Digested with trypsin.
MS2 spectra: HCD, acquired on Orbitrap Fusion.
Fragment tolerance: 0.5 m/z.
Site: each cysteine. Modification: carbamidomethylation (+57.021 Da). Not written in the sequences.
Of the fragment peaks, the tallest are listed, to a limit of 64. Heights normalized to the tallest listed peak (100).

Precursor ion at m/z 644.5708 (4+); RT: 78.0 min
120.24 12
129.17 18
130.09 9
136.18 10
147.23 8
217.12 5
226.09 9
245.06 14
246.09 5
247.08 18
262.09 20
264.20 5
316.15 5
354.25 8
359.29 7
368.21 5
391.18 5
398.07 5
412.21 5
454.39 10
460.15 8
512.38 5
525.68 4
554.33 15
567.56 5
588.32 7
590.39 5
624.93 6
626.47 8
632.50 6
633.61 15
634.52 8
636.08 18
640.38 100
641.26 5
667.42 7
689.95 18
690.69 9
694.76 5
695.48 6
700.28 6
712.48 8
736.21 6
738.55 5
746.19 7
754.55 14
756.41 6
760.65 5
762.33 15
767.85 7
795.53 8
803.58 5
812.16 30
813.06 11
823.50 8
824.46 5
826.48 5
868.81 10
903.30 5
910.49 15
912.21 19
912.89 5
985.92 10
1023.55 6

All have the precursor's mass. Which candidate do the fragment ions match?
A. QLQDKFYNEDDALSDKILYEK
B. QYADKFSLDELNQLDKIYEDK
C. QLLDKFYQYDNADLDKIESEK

Option B: QYADKFSLDELNQLDKIYEDK. The b and y ion matches total 9 for A, 22 for B and 9 for C.

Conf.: 0.99
Matched peaks:
640.38 → precursor-H2O^4
812.16 → y13^2
262.09 → y2
912.21 → y15^2
129.17 → y1-H2O
689.95 → y11^2
633.61 → y10^2
762.33 → y19^3
554.33 → y4
910.49 → y7
754.55 → y12^2
245.06 → y2-NH3
120.24 → imm. F
136.18 → imm. Y
868.81 → y14^2
985.92 → y16^2
147.23 → y1
823.50 → b7-NH3
795.53 → y6
667.42 → y5
588.32 → b5-H2O
1023.55 → y8
391.18 → y3
512.38 → y8^2
264.20 → a2
824.46 → b7-NH3+i